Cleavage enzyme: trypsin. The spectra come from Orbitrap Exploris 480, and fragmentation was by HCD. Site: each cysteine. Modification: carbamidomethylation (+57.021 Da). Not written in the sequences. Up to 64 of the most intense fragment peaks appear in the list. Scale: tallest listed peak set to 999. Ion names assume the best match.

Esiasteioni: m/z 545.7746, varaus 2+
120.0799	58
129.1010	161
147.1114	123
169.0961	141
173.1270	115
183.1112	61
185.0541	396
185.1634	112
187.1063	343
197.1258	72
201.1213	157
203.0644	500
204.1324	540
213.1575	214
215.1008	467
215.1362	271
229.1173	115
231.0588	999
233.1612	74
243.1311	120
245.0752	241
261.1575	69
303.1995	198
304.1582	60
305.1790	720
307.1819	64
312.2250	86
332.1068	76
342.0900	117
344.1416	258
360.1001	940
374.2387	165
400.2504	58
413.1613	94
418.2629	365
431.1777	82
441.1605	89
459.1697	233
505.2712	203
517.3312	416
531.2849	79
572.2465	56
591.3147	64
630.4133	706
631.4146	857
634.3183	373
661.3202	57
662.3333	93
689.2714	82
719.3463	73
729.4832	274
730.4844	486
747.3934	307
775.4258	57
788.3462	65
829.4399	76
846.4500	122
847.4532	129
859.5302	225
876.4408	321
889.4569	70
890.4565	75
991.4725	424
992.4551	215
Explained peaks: 129.1010: y1-H2O+; 147.1114: y1+; 187.1063: a2+; 204.1324: y2+; 215.1008: b2+; 303.1995: y3+; 344.1416: b3+; 374.2387: y4+; 505.2712: y5+; 634.3183: y6+; 747.3934: y7+; 788.3462: b7+; 876.4408: y8+; 991.4725: y9+
Assignment: VDELEMAVGK
Match probability: 99%
Competing matches: -
Formula: C46H79N11O17S; Theoretical neutral mass: 1089.5376 Da; Share of listed intensity explained: 27%; Bonds covered: 9 of 9; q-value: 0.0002; Precursor neutral mass: 1089.535 Da; Stretches of unproven order: none